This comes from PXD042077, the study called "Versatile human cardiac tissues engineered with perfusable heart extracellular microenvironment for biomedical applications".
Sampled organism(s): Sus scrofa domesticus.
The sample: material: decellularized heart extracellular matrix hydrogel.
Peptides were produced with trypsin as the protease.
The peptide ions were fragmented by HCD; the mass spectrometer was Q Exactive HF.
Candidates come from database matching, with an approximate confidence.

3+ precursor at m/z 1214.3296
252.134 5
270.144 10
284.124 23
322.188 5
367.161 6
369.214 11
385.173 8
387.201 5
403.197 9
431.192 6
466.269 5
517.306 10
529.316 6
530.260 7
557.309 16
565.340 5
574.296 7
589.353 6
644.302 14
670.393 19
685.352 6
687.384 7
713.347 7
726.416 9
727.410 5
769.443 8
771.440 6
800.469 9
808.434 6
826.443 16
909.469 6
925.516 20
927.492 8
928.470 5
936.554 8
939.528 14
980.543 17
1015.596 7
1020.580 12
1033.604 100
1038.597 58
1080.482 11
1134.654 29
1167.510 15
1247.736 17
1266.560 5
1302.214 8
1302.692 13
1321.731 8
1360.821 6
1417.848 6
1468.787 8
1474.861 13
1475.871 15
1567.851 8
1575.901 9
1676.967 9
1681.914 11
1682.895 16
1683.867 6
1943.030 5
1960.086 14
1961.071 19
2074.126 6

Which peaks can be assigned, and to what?
589.35 → y5
726.42 → y6
936.55 → y8
1033.60 → y9
517.31 → y9 2+
1134.65 → y10
1247.74 → y11
1360.82 → y12
1417.85 → y13
1474.86 → y14
1575.90 → y15
1676.97 → y16
1960.09 → y19
980.54 → y19 2+
2074.13 → y20
369.21 → b4
466.27 → b5
565.34 → b6
826.44 → b9
925.52 → b10
1038.60 → b11
1321.73 → b14
1468.79 → b15
1567.85 → b16
1681.91 → b17
1015.60 → y9-H2O
1943.03 → y19-NH3
808.43 → b9-H2O
1020.58 → b11-H2O
252.13 → internal PAT-H2O
270.14 → internal PAT
284.12 → internal PEG
385.17 → internal PGET
431.19 → internal PEGF
530.26 → internal PEGFV
557.31 → internal PVGFGV
574.30 → internal PPLHE
644.30 → internal PEGFVN
687.38 → internal PPLHEI
1475.87 → y14 iso1

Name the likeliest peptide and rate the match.
1. VPATPVGFGVIPEGFVNPGETTGGLLTPPLHEILSK [99%]

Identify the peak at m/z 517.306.
What appears at m/z 517.306 is y9 2+, namely the last 9 residues (PPLHEILSK), charge 2+.